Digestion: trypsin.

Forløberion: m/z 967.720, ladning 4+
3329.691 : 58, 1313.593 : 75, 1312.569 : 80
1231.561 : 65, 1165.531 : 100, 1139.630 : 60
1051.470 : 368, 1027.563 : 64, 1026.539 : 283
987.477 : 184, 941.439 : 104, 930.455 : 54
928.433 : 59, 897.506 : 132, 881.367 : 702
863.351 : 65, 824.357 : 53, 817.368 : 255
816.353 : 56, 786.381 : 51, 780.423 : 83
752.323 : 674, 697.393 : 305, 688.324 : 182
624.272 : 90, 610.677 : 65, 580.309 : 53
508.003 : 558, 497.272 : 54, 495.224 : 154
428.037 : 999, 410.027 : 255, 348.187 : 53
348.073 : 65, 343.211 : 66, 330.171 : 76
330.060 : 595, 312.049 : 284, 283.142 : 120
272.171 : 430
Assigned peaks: y3 +SNK 348.187, y4 +M[Oxidation] 495.224, y5 +E 624.272, y7 +GA 752.323, y8 +E 881.367, y10 +GI 1051.470, y11 +N 1165.531, y12 +F 1312.569, b5 497.272, b7 +TV 697.393, b9 +TV 897.506, b10 +E 1026.539, b11 +L 1139.630, y7-CH4SO 688.324, y8-CH4SO 817.368, y8-H2O 863.351, y9-CH4SO 930.455, y10-CH4SO 987.477, b3-H2O 283.142, b6-H2O 580.309, b8-H2O 780.423
Match: DGKPVTVTVELQQSNQTQVDSSTIFNGIEGAEM[Oxidation]SNK
Estimated confidence: 0.90
Other possibilities: none in contention
Modifications: oxidation on M33
Elemental formula: C161H263N45O63S
Calculated monoisotopic mass: 3866.8480 Da
Matched intensity: 50%
Cleavages seen: 13 of 35
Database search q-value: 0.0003
Order not shown by the fragments: D1-V5, T6-V7, T8-V9, Q12-I24, G27-I28, G30-A31, S34-K36